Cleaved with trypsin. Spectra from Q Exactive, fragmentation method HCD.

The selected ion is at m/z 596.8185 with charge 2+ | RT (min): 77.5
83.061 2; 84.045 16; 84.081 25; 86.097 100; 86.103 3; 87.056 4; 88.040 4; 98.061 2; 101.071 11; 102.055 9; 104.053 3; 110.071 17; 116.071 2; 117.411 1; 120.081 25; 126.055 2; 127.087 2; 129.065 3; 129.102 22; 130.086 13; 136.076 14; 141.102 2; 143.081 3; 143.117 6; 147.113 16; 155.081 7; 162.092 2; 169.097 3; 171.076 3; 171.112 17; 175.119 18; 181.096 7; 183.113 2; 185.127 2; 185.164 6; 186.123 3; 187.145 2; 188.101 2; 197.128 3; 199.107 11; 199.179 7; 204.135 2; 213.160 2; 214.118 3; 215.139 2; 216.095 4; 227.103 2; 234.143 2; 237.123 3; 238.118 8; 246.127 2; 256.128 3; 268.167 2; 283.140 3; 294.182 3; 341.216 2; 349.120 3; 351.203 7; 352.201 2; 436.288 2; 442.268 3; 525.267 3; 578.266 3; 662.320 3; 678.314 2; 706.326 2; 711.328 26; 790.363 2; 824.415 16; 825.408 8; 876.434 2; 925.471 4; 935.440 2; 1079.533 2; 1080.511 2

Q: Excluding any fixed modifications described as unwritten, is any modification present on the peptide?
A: No reportable modification.

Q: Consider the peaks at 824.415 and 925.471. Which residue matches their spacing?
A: With a residue mass of 101.048, threonine (T) matches the gap of 101.056.

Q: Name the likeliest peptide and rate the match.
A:
1) LGPTLGEGSFSK (0.90)

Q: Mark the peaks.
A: y1 147.113, y2 234.143, y5 525.267, y7 711.328, y8 824.415, y9 925.471, y11 1079.533, b2 171.112, b3 268.167, y1-18 129.102, y1-17 130.086, b4-18 351.203, a2 143.117, int GP-28 127.087, int GP 155.081, int PT-18 181.096, int TL-28 187.145, int TL-18 197.128, int PT 199.107, int TL 215.139, int GPT-18 238.118, int GPT 256.128, immonium E-18 84.045, immonium K-17 84.081, immonium L/I 86.097, immonium E 102.055, immonium F 120.081

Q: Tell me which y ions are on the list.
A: y1, y2, y5, y7, y8, y9 and y11.